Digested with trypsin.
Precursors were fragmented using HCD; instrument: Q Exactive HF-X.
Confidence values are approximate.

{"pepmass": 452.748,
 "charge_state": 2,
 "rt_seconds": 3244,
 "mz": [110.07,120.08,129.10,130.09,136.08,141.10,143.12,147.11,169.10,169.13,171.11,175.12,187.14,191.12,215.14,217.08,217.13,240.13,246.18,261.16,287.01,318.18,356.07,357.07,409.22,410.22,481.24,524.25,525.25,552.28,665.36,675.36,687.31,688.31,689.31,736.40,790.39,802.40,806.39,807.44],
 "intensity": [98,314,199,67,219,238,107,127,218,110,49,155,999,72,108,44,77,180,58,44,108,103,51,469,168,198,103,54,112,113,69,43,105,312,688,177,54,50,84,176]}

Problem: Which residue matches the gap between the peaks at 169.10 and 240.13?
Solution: The difference is 71.03, which corresponds to alanine (A), residue mass 71.04.

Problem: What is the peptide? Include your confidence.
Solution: PAALAYGNK
Reliability: confident, 99%

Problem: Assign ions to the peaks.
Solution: 141.10 -> a2, 136.08 -> immonium Y, 169.10 -> b2, 129.10 -> y1-H2O, 240.13 -> b3, 736.40 -> y7, 807.44 -> y8, 147.11 -> y1, 552.28 -> y5, 481.24 -> y4, 318.18 -> y3, 665.36 -> y6, 130.09 -> y1-NH3, 261.16 -> y2

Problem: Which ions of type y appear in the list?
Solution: y1, y2, y3, y4, y5, y6, y7 and y8.

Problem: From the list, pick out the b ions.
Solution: b2 and b3.